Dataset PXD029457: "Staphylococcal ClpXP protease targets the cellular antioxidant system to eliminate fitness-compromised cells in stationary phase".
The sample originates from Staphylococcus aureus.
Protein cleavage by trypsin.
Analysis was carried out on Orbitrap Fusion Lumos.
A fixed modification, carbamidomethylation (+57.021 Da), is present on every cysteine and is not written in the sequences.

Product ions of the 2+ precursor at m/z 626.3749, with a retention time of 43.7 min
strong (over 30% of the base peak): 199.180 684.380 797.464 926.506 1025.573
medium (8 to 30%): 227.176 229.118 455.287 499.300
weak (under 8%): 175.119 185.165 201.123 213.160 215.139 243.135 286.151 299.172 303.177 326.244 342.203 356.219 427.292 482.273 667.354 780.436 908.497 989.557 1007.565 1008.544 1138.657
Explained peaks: 175.119 = y(1) | 303.177 = y(2) | 499.300 = y(4) | 684.380 = y(6) | 797.464 = y(7) | 926.506 = y(8) | 1025.573 = y(9) | 1138.657 = y(10) | 227.176 = b(2) | 326.244 = b(3) | 455.287 = b(4) | 286.151 = y(2)-NH3 | 482.273 = y(4)-NH3 | 667.354 = y(6)-NH3 | 780.436 = y(7)-NH3 | 908.497 = y(8)-H2O | 1007.565 = y(9)-H2O | 1008.544 = y(9)-NH3 | 199.180 = a(2) | 427.292 = a(4) | 185.165 = int. IV-CO | 201.123 = int. VE-CO | 213.160 = int. IV | 215.139 = int. EI-CO | 229.118 = int. VE | 243.135 = int. EI | 299.172 = int. IGQ | 342.203 = int. IVE
Proposed peptide: IIVEIGQPVQR, almost certain
Modified residues: none
Molecular formula: C56H98N16O16
Monoisotopic mass: 1250.7347 Da
Mass error: +0.5 ppm
Intensity explained: 99%
Cleavages seen: 8 of 10
Residues the ladder does not order: G6-Q7, P8-V9